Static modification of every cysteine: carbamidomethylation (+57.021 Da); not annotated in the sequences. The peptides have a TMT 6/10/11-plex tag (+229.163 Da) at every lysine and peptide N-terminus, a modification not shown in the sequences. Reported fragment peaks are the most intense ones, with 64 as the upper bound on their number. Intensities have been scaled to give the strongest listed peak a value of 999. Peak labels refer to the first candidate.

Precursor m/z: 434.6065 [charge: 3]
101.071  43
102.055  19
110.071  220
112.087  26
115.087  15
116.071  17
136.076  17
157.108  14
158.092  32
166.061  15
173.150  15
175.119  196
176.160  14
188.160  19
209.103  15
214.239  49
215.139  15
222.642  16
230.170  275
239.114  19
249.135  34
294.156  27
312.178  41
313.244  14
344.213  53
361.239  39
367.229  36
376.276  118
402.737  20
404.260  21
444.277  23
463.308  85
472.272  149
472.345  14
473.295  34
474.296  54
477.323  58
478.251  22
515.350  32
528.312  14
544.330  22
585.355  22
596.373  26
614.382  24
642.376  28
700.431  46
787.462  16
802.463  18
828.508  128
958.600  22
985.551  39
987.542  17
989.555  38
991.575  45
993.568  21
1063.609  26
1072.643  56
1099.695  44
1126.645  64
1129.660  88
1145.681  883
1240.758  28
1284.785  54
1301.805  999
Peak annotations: 175.119 = y1 +R, 958.600 = y6, 344.213 = b1 +N, 472.272 = b2 +Q, 585.355 = b3 +L, 642.376 = b4 +G, 157.108 = y1-H2O, 158.092 = y1-NH3, 515.350 = y2-NH3, 700.431 = y4-NH3, 444.277 = a2, 614.382 = a4, 1301.805 = parent, 101.071 = Imm-Q, 112.087 = Imm-R-NH3, 230.170 = tag ion
ID: NQLGQKR
Estimated confidence: 90%
Molecular formula: C50[13C]8H102N16[15N]2O15
Precursor mass error: -0.3 ppm
Intensity explained: 42%
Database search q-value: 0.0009
Protein: Major vault protein (MVP, Q14764)
Position in protein: 294-300

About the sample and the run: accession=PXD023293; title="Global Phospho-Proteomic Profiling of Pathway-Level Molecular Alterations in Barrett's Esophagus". Organism of origin: Homo sapiens. Recorded for this sample: material: esophageal biopsy; multiplexed: Barrett's esophagus, paired adjacent normal and non-Barrett's control biopsies. The digestion used trypsin. Recorded on Q Exactive HF-X. Peaks come from MaxQuant's processed lists, in which most multiply charged fragments are given as 1+.